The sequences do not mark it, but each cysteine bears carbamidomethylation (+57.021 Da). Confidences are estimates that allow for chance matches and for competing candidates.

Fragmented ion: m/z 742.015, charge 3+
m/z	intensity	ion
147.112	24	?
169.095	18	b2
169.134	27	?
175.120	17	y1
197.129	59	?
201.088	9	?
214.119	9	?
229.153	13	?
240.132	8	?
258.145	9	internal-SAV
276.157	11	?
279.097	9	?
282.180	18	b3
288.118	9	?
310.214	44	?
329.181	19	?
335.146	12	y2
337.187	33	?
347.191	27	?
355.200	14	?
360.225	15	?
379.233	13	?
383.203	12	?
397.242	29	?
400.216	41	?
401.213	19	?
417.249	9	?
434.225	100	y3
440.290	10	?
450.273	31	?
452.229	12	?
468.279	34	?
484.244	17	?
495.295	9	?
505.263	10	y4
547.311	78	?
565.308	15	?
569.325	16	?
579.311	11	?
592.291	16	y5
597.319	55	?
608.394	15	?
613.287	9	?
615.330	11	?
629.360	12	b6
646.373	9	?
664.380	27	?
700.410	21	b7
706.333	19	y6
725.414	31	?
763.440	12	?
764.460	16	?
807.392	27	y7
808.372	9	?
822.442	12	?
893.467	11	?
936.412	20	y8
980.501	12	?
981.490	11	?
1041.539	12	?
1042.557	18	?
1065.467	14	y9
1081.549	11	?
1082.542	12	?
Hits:
  PALYLAALDCAEETNSAVCR, high, 99%
Mods: only the fixed ones; Molecular formula: C93H150N26O33S2; Explained intensity: 24%; Backbone bonds with an ion: 13 of 19; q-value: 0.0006; Residues whose order the peaks leave open: P1-A2, Y4-A6, L8-A11

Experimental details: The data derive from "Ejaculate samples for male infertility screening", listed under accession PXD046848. The analysed material came from Homo sapiens. The study compares the proteome of whole ejaculate with the proteomes of seminal plasma and spermatozoa separated from the same ejaculate. The aim is to judge whether ejaculate can serve as a simple specimen for protein markers of male fertility. Semen came from three healthy normozoospermic fertile donors; each fraction was measured by label-free shotgun proteomics with technical replicate injections. Ejaculate split; centrifugation separated seminal plasma and PBS-washed spermatozoa. SDS lysis, 1D-gel concentration, in-gel trypsin digestion. Nano-LC (Ultimate 3000) on a Q Exactive HF Orbitrap, label-free shotgun. Conditions of this sample: material: spermatozoa; clinical group: healthy normozoospermic fertile. The proteins were cleaved with trypsin. The instrument used was Q Exactive HF.